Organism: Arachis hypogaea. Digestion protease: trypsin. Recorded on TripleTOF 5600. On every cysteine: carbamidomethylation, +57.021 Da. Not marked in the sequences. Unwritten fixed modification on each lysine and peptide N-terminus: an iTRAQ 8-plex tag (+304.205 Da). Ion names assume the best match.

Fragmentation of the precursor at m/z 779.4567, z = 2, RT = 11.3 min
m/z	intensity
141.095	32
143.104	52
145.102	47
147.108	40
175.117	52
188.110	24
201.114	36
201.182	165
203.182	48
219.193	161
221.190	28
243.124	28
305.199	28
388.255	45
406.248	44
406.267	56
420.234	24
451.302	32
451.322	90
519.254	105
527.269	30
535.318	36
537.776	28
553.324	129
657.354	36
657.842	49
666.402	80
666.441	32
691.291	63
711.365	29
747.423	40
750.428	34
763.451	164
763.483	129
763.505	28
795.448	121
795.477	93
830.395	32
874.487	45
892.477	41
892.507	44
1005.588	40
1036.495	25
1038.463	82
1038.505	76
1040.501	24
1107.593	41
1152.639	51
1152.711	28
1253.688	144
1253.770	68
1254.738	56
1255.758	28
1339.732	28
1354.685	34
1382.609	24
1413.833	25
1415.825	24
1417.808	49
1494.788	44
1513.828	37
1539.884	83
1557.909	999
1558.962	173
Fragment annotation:
406.27	b1
451.32	y1
535.32	b2-H2O
553.32	b2
666.40	b3
763.45	y4
795.45	b4
874.49	b5-H2O
892.51	b5
1005.59	y6
1107.59	b7
1152.64	y7
1557.91	prec
Best hit: TFIEPSQK, probability 99%
Chemical formula: C57[13C]14H116N16[15N]2O20; Calculated mass: 1556.9024 Da; Explained intensity: 41%; Bonds covered: 6 of 7; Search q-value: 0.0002; Neutral mass: 1556.899 Da; Residues the ladder does not order: S6-Q7